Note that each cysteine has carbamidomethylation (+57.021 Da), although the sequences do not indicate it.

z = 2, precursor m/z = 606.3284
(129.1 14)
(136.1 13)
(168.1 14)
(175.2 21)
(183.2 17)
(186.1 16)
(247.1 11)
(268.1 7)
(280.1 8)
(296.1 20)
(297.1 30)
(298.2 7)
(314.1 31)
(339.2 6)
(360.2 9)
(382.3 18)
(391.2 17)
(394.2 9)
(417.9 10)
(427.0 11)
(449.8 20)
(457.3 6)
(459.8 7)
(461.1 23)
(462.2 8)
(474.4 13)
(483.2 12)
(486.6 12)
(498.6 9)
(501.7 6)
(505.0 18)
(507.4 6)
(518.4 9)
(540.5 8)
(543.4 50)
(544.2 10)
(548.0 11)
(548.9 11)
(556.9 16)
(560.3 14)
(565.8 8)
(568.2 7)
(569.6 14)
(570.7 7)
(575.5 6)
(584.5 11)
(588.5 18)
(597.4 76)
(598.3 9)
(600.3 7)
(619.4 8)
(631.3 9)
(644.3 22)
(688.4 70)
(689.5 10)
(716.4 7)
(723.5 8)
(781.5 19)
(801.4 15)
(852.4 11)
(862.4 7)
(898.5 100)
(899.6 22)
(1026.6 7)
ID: QGQPIGAVGATGR 99%
Modifications: none; Molecular formula: C50H86N18O17; Theoretical neutral mass: 1210.6418 Da; Error: +0.3 ppm; Intensity explained: 51%; Bond coverage: 8 of 12; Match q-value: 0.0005
Identified fragments: y(1) = 175.2 | y(5) = 461.1 | y(6) = 560.3 | y(7) = 631.3 | y(8) = 688.4 | y(9) = 801.4 | y(10) = 898.5 | y(10)^2 = 449.8 | y(11) = 1026.6 | b(2) = 186.1 | b(3) = 314.1 | b(2)-H2O = 168.1 | b(3)-H2O = 296.1 | b(3)-NH3 = 297.1 | b(4)-NH3 = 394.2 | b(5)-NH3 = 507.4 | b(10)-NH3 = 862.4 | precursor-H2O^2 = 597.4 | y(5)+i = 462.2 | y(8)+i = 689.5 | y(10)+i = 899.6

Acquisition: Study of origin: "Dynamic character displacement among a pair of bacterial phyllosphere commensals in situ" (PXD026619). The study covers Rhizobium sp. Leaf68 and Sphingomonas sp. Leaf257. The digesting enzyme was trypsin. MS2 spectra: HCD, acquired on Orbitrap Fusion. Low-resolution MS/MS; allow 0.5 m/z on fragment masses.